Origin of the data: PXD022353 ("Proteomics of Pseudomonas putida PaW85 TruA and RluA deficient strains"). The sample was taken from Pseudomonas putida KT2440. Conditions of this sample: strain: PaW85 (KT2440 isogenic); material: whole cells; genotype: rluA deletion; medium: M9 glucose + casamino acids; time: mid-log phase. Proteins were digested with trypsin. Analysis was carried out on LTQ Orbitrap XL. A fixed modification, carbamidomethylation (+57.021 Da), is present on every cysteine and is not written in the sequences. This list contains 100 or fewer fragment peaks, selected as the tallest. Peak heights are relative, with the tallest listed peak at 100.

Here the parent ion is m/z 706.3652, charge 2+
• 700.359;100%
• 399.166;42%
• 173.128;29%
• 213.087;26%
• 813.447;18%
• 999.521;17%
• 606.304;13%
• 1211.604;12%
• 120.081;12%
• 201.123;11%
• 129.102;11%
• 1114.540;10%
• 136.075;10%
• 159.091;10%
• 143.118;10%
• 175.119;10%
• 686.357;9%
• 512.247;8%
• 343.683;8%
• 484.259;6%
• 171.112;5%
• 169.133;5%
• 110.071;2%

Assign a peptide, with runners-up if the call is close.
{"SLPDWLPDELAR": "99%"}

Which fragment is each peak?
159.09  imm W
173.13  a2
175.12  y1
201.12  b2
213.09  int. PD
399.17  int. PDW
512.25  int. LPDW
606.30  y10++
700.36  y6
813.45  y7
999.52  y8
1114.54  y9
1211.60  y10

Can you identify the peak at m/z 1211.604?
Peak at m/z 1211.604, assigned y10: the last 10 residues (PDWLPDELAR), charge 1+.

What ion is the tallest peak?
m/z 700.359: y6, the last 6 residues (PDELAR), charge 1+.

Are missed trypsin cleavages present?
No missed cleavages.

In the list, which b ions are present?
b2.